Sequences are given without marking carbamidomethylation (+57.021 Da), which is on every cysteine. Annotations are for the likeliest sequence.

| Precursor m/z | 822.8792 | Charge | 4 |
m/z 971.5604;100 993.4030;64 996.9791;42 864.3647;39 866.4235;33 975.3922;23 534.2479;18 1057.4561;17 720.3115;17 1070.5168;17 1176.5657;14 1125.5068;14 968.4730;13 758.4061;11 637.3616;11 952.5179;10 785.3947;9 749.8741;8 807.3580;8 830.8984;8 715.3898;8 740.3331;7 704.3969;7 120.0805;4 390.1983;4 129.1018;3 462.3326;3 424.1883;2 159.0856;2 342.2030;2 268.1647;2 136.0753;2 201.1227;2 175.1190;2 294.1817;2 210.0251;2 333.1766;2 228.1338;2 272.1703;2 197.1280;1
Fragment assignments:
mz,ion
333.1766,y3 +GEK
390.1983,y4 +G
534.2479,y6 +GS
720.3115,y8 +GE
807.3580,y9 +S
864.3647,y10 +G
993.4030,y11 +E
785.3947,b7
830.8984,b14(2+)
866.4235,b15(2+) +A
968.4730,b17(2+) +FG
996.9791,b18(2+) +G
1070.5168,b19(2+) +M[+15.9949]
129.1018,y1-18
975.3922,y11-18
120.0805,immonium F
136.0753,immonium Y
First choice: KLEDDALFESVIHYAFGGM[+15.9949]GVEGSGEGSGGEK
Chance of being right: 0.90
Molecular formula: C142H214N36O52S | Precursor mass error: -1.6 ppm | Share of listed intensity explained: 57% | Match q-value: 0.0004 | Source protein: Carbohydrate kinase PfkB domain-containing protein (PPAR00522_LOCUS1085, A0A7S0UNA7) | Residues whose order the peaks leave open: K1-L7, F8-Y14, F16-G17, G20-V21, G25-E26, G27-S28, G30-K32

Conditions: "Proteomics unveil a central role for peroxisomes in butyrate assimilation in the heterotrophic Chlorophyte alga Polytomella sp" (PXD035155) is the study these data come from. The sample originates from Polytomella sp. SAG 198.80. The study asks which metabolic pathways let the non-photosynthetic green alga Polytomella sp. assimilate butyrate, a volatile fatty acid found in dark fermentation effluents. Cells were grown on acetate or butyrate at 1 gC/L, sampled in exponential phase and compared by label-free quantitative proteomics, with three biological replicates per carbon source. Conditions of this sample: strain: SAG 198.80; material: cells; medium: HAP medium with acetate (1 gC/L); time: exponential growth phase. Digestion of the proteins employed trypsin. The mass spectrometer used for acquisition was Q Exactive HF.